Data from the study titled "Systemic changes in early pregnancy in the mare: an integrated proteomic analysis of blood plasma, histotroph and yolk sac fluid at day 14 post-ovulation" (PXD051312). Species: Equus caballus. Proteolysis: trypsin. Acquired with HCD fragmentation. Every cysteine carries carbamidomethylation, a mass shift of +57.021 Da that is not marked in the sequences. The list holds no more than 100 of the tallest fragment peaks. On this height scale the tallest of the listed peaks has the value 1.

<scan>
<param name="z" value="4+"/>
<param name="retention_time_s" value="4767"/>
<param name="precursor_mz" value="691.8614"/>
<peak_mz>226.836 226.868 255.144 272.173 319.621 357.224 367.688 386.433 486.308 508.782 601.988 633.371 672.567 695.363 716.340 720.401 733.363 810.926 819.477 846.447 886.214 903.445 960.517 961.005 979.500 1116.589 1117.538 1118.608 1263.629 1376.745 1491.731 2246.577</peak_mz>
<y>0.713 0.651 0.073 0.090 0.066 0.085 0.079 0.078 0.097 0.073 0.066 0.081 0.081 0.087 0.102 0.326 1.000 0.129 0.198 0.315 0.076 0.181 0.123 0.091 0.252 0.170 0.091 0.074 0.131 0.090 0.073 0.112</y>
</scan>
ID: RSLFNDLIADKDLFHCVSFTLPR
Reliability: 0.99
Observed mass: 2763.416 Da
Fragment ions: 733.363 [b6], 720.401 [y6], 846.447 [b7], 979.500 [y8], 819.477 [y7], 903.445 [y15^2], 1263.629 [y10], 716.340 [b6-NH3], 486.308 [y4], 272.173 [y2], 357.224 [b3], 633.371 [y5], 1491.731 [y12], 255.144 [y2-NH3]